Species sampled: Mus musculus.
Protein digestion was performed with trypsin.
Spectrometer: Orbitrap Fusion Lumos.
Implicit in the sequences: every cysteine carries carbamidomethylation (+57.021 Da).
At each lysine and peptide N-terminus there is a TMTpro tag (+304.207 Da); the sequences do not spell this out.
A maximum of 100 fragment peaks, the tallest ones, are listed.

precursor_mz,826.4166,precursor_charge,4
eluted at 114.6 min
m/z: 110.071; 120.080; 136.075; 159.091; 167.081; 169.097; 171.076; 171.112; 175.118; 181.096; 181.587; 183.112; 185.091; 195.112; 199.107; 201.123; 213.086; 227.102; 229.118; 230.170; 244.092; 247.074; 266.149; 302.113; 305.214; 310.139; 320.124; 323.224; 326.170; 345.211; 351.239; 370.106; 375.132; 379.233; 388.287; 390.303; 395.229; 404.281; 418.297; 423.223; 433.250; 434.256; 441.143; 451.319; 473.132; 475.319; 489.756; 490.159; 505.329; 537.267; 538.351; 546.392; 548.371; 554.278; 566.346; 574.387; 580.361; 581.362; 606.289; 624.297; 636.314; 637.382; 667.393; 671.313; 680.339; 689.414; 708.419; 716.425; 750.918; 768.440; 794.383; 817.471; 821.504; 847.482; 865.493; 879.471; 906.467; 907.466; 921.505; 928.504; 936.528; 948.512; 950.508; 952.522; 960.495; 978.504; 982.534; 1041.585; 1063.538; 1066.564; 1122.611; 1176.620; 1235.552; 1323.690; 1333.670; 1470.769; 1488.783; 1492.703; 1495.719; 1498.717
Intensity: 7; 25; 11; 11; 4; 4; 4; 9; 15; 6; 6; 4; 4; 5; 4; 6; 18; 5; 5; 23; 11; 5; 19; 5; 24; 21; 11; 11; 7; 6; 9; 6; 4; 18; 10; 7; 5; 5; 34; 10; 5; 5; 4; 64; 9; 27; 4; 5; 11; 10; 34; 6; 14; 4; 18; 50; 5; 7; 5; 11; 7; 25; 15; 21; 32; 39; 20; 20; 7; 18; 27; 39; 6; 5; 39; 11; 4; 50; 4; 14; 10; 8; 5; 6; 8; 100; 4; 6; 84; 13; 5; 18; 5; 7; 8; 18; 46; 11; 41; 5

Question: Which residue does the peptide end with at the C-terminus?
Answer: Lysine (K)

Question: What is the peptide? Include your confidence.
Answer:
#1 LGVDQMDLFGDMSTPPDLNSPTESK, 0.99

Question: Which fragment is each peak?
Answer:
imm(F) 120.080
int(SP-H2O) 167.081
int(TP-CO) 171.112
int(TP-H2O) 181.096
int(SP) 185.091
int(PP) 195.112
int(TP) 199.107
int(DL-CO) 201.123
int(PD) 213.086
int(DL) 229.118
int(DQ) 244.092
int(MD) 247.074
intact tag 305.214
int(PPD) 310.139
int(FGD) 320.124
int(PDL) 326.170
int(DQM) 375.132
a1 390.303
b1 418.297
int(PPDL) 423.223
y5^2+ 433.250
y1 451.319
b2 475.319
int(DQMD) 490.159
int(PPDLN) 537.267
y2 538.351
a3 546.392
b3 574.387
int(PPDLNS) 624.297
y3 667.393
b4 689.414
y4 768.440
b5 817.471
y5-H2O 847.482
y5 865.493
b6 948.512
y6 952.522
b7 1063.538
y7 1066.564
b8 1176.620
b9 1323.690
y11-H2O 1470.769
y11 1488.783
Probable co-eluting peptide: ESDTGLAPPALWDLAADK (3+), giving y2 566.346, b3 636.314, y3 637.382, y4 708.419, b5 794.383, y5 821.504, b6 907.466, y6 936.528, b7 978.504, y7 1122.611